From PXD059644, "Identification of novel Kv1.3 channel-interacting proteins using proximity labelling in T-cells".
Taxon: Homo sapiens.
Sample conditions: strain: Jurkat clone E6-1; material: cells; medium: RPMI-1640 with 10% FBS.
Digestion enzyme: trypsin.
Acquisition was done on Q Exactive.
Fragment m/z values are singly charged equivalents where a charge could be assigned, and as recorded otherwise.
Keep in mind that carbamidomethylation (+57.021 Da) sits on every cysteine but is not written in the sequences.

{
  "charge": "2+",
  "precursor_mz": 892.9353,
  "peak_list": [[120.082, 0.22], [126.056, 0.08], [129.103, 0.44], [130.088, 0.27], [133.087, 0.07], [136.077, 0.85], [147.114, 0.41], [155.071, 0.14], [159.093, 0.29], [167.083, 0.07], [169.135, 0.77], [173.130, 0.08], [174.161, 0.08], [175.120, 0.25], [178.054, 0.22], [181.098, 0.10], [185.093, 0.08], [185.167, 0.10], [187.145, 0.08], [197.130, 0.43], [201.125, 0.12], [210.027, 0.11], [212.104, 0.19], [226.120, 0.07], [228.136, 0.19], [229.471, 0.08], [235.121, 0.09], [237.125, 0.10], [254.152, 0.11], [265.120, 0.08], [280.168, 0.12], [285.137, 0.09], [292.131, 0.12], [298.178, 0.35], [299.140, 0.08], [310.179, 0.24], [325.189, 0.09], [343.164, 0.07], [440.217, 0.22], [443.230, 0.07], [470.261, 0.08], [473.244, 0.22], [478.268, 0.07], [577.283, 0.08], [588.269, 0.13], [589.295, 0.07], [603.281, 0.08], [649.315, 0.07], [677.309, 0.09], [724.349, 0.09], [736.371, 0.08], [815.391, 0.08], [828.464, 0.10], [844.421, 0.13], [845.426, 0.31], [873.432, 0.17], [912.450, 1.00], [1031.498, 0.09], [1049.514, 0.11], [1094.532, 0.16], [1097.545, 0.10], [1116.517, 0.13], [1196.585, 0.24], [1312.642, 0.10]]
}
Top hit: PVTYQFHPNLDYYK
Estimated confidence: very strong
Modified residues: none
Chemical formula: C86H117N19O23
Error: -0.5 ppm
Matched intensity: 71%
Backbone bonds with an ion: 11 of 13
Source protein: TBC1 domain family member 5 (TBC1D5, Q92609)
Protein's organism: Homo sapiens
Interpreted peaks: 147.114 (y1) | 310.179 (y2) | 473.244 (y3) | 588.269 (y4) | 815.391 (y6) | 912.450 (y7) | 1049.514 (y8) | 1196.585 (y9) | 844.421 (y13²⁺) | 197.130 (b2) | 298.178 (b3) | 589.295 (b5) | 736.371 (b6) | 873.432 (b7) | 1312.642 (b11) | 129.103 (y1-H2O) | 130.088 (y1-NH3) | 1031.498 (y8-H2O) | 280.168 (b3-H2O) | 443.230 (b4-H2O) | 169.135 (a2) | 173.130 (internal VT-CO) | 201.125 (internal VT) | 212.104 (internal PN) | 228.136 (internal NL) | 235.121 (internal HP) | 237.125 (internal TY-CO) | 265.120 (internal TY) | 285.137 (internal FH) | 292.131 (internal YQ) | 325.189 (internal PNL) | 343.164 (internal NLD) | 440.217 (internal PNLD) | 603.281 (internal PNLDY) | 120.082 (Imm-F) | 136.077 (Imm-Y)